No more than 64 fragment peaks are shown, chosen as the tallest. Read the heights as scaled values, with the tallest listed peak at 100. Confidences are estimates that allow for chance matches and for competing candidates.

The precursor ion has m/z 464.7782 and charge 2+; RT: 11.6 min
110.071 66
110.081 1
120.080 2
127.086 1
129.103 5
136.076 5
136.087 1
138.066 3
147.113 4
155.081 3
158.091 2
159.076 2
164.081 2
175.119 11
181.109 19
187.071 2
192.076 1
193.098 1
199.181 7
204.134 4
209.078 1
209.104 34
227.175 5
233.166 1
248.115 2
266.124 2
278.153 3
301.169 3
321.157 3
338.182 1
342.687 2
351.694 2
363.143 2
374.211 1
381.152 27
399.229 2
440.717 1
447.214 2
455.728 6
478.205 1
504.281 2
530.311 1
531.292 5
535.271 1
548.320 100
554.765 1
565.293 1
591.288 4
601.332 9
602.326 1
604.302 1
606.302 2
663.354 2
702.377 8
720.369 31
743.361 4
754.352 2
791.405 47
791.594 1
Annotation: 601.332: y5 | 702.377: y6 | 199.181: a2 | 227.175: b2 | 129.103: y1-H2O | 147.113: y1 | 301.169: y5^2 | 342.687: y6-H2O^2 | 399.229: y7-H2O^2 | 504.281: y4 | 351.694: y6^2
Best candidate: LLTPTQQK [possible]
Measured neutral mass: 927.542 Da

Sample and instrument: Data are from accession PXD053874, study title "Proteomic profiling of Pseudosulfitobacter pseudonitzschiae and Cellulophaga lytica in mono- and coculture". Species listed for the study: Cellulophaga lytica and Pseudosulfitobacter pseudonitzschiae. The study examines how coculture on agar affects the proteomes of the marine bacteria Pseudosulfitobacter pseudonitzschiae SW and Cellulophaga lytica PlyA2, which interact through microbial hitchhiking. Monocultures of each strain and cocultures were grown on rich marine agar, with four biological replicate plates per condition, and analysed by label-free shotgun proteomics. Conditions of this sample: material: cells from agar colonies; medium: RMAR agar (1.2% agar). Protein digestion was performed with trypsin. Peptides were fragmented with HCD and the spectra were recorded on Orbitrap Exploris 480.